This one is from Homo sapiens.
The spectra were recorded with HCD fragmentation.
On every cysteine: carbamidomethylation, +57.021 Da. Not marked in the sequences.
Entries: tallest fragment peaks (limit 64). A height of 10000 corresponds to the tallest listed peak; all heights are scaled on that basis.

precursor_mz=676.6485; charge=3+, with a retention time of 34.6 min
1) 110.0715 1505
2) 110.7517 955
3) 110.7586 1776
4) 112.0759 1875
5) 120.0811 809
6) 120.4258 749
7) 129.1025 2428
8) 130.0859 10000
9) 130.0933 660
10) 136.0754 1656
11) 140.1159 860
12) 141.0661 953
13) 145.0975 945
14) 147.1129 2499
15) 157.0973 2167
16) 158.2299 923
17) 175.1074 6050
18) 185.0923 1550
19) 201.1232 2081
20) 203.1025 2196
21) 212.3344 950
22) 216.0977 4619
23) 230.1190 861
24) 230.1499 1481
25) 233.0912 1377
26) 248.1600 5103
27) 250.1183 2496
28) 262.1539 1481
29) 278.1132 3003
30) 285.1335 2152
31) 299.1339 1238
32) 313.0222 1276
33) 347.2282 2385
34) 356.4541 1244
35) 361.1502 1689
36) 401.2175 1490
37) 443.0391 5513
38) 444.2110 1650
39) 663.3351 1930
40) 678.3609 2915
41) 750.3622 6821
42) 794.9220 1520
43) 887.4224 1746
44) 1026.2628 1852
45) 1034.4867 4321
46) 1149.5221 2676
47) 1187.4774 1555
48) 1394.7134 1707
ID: TTNYNTALDFHSNSDVTK 0.99
Modified residues: none
Monoisotopic mass: 2026.9232 Da
Share of listed intensity explained: 66%
Bond coverage: 9 of 17
From protein: Outer kinetochore KNL1 complex subunit KNL1 (KNL1, Q8NG31)
Residues: 1539-1556
Residues the ladder does not order: N3-L8, N13-D15
Assigned peaks:
ion	m/z
y1 +K	147.1129
y2 +T	248.1600
y3 +V	347.2282
y6 +NSD	663.3351
y7 +S	750.3622
y8 +H	887.4224
y8++	444.2110
y9 +F	1034.4867
y10 +D	1149.5221
b2 +TT	203.1025
y1-H2O	129.1025
y1-NH3	130.0859
y2-H2O	230.1499
b2-H2O	185.0923
b3-H2O	299.1339
a2	175.1074
int. VT	201.1232
int. TN	216.0977
int. NY-CO	250.1183
int. NY	278.1132
int. FH	285.1335
H immonium	110.0715
F immonium	120.0811
Y immonium	136.0754